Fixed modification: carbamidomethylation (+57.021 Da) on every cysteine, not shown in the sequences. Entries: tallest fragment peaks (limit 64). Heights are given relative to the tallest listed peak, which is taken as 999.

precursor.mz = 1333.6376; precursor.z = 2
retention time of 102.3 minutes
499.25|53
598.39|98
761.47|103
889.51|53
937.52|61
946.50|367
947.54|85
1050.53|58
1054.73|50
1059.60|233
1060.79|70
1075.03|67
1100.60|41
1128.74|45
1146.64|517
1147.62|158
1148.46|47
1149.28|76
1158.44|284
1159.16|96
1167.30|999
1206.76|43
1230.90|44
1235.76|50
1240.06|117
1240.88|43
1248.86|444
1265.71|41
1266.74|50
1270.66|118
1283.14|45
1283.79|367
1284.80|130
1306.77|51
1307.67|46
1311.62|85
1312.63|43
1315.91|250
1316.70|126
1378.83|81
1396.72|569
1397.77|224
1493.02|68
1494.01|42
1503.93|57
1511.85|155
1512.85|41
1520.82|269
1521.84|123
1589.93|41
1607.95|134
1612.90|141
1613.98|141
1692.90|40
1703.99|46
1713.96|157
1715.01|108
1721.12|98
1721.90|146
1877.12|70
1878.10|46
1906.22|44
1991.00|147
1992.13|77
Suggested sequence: GIYPSSANYTTDLHSLGQYVQEGR[+10.0083] - 0.99
PTMs: a heavy SILAC label on R24; Formula: C110[13C]6H174N28[15N]4O40; Theoretical neutral mass: 2665.2648 Da; Precursor mass error: -1.5 ppm; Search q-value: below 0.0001; Source protein: Glucose-6-phosphate isomerase (pgi, A6QFH3); Protein positions: 293-316; Organism: Staphylococcus aureus; Observed mass: 2665.261 Da
Matched peaks:
499.25|53 y4
598.39|98 y5
761.47|103 y6
889.51|53 y7
937.52|61 ?
946.50|367 y8
947.54|85 y8 M+1
1050.53|58 ?
1054.73|50 b10
1059.60|233 y9
1060.79|70 y9 M+1
1075.03|67 y19++
1100.60|41 ?
1128.74|45 y10-H2O
1146.64|517 y10
1147.62|158 y10 M+1
1148.46|47 ?
1149.28|76 ?
1158.44|284 ?
1159.16|96 ?
1167.30|999 y21++
1206.76|43 ?
1230.90|44 ?
1235.76|50 ?
1240.06|117 ?
1240.88|43 ?
1248.86|444 y22++
1265.71|41 y11-H2O
1266.74|50 y11-NH3
1270.66|118 b12
1283.14|45 ?
1283.79|367 y11
1284.80|130 y11 M+1
1306.77|51 ?
1307.67|46 ?
1311.62|85 ?
1312.63|43 ?
1315.91|250 ?
1316.70|126 ?
1378.83|81 y12-H2O
1396.72|569 y12
1397.77|224 y12 M+1
1493.02|68 ?
1494.01|42 ?
1503.93|57 ?
1511.85|155 y13
1512.85|41 y13 M+1
1520.82|269 b14
1521.84|123 b14 M+1
1589.93|41 b15-H2O
1607.95|134 b15
1612.90|141 y14
1613.98|141 y14 M+1
1692.90|40 a16
1703.99|46 b16-NH3
1713.96|157 y15
1715.01|108 y15 M+1
1721.12|98 ?
1721.90|146 ?
1877.12|70 y16
1878.10|46 y16 M+1
1906.22|44 ?
1991.00|147 y17
1992.13|77 y17 M+1

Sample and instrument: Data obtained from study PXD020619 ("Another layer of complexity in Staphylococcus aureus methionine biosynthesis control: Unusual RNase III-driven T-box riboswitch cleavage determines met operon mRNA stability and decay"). Sample species: Staphylococcus aureus subsp. aureus str. Newman. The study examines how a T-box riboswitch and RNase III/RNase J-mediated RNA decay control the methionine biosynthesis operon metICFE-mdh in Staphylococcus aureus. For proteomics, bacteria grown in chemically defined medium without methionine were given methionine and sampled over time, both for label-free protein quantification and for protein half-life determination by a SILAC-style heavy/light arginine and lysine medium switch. The proteins underwent trypsin digestion. The experiment used CID for fragmentation. Fragment m/z values are accurate only to about 0.5.